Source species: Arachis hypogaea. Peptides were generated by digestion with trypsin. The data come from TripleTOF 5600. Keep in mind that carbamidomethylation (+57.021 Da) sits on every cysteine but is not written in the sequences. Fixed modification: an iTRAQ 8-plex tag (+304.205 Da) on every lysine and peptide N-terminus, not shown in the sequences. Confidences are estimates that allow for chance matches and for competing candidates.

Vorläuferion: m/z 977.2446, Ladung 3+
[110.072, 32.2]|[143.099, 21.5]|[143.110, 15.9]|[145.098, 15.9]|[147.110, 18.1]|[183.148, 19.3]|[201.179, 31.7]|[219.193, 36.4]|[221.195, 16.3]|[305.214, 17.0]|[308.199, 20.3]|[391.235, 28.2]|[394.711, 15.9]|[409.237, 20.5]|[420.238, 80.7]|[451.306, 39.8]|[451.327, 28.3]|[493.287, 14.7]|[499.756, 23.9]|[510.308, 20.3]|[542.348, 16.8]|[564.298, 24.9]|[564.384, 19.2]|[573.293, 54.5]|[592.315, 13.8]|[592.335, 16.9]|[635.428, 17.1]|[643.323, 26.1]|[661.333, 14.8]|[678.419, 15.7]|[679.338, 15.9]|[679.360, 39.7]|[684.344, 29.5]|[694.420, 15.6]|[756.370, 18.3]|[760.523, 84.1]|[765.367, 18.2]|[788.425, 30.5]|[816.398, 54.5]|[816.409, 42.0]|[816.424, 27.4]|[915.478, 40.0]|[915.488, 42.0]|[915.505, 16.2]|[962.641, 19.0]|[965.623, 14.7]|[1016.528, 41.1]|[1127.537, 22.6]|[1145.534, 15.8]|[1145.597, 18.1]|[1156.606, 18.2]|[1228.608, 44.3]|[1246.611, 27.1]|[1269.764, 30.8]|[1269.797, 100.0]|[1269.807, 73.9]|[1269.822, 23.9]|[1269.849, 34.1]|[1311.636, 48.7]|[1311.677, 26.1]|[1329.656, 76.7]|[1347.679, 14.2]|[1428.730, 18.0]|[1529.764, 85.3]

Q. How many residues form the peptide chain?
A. 22 residues in total.

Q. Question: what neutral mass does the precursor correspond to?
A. M = (m/z − 1.00728) × 3 = 2928.712 Da.

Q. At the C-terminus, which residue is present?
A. Lysine, written K.

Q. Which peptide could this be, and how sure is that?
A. {"DATSHVTETTVTLPPITTPVIK": "confident, 99%"}

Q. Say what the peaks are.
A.
1529.764 b12-18
760.523 y4
420.238 b1
1329.656 b10-18
1269.807 y9
573.293 b8^2
1228.608 b9-18
816.409 b5
915.488 b6
1016.528 b7
679.360 b4
110.072 Imm-H
788.425 a5
1246.611 b9
499.756 b7-18^2
308.199 int(LPP)
1145.597 b8
1428.730 b11-18
305.214 whole tag
1347.679 b10
592.315 b3

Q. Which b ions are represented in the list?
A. b1, b3, b4, b5, b6, b7, b8, b9 and b10.

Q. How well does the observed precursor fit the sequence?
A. The deviation from the calculated m/z of 977.2284 is +16.6 ppm.

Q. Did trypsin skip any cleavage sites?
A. Zero missed sites.

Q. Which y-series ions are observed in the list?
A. y4 and y9.